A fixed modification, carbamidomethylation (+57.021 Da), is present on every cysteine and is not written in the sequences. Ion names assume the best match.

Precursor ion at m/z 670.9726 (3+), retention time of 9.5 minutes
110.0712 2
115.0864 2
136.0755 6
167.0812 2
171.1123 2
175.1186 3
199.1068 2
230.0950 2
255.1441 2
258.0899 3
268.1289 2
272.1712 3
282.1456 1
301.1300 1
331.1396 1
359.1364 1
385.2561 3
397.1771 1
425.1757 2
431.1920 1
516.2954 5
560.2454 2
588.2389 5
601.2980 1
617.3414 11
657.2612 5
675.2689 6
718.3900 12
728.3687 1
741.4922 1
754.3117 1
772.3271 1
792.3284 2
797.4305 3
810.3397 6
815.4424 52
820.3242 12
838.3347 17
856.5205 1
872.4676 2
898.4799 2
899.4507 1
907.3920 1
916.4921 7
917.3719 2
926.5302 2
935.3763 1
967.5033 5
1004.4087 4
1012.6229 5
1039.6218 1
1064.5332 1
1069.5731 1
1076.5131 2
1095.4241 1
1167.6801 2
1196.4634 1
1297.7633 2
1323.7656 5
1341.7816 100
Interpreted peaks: 110.0712 immonium H, 136.0755 immonium Y, 171.1123 int(TP-CO), 175.1186 y1, 199.1068 int(TP), 230.0950 int(PC-CO), 255.1441 y2-NH3, 258.0899 int(PC), 272.1712 y2, 301.1300 int(HY), 359.1364 int(PCT), 385.2561 y3, 425.1757 b4, 431.1920 int(PTTM), 516.2954 y4, 560.2454 a5, 588.2389 b5, 617.3414 y5, 657.2612 b6-H2O, 675.2689 b6, 718.3900 y6, 797.4305 y7-H2O, 810.3397 a7, 815.4424 y7, 820.3242 b7-H2O, 838.3347 b7, 898.4799 y8-H2O, 916.4921 y8, 917.3719 b8-H2O, 1076.5131 y9, 1095.4241 b9, 1196.4634 b10
Peptide: GTEHYSYPCTPTTMLPR (prob. 0.99)
PTMs: only the fixed ones; Molecular formula: C87H131N23O28S2; Calculated mass: 2009.8975 Da; Intensity explained: 54%; Bonds covered: 13 of 16; Neutral mass: 2009.896 Da; Order not shown by the fragments: G1-H4

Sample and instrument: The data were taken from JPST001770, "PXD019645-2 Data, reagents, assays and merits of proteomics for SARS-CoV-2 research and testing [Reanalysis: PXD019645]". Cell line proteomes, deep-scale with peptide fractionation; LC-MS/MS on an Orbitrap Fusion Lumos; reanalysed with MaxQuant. Enzyme used for proteolysis: trypsin. Data were collected on Orbitrap Fusion Lumos.